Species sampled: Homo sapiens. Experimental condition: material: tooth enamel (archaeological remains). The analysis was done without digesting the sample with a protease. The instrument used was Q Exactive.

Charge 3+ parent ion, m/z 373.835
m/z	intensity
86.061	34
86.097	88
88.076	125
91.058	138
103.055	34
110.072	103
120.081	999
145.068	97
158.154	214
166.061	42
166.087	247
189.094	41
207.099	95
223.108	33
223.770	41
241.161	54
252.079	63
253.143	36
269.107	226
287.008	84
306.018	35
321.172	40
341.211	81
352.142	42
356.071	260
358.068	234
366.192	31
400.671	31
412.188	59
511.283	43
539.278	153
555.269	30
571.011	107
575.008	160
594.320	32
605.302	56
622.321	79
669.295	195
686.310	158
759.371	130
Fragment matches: imm H = 110.072, imm F = 120.081, y1 = 166.087, y2 = 223.108, b2 = 269.107, b3-CH4SO = 352.142, b6²⁺ = 400.671, int PRMPG = 539.278, b5-CH4SO = 605.302, b5 = 669.295
Rank 1: MHM(ox)PRMPGF - 65% or MHMPRM(ox)PGF - 35%
Protein: Enamelin (ENAM, Q9NRM1)
Protein's organism: Homo sapiens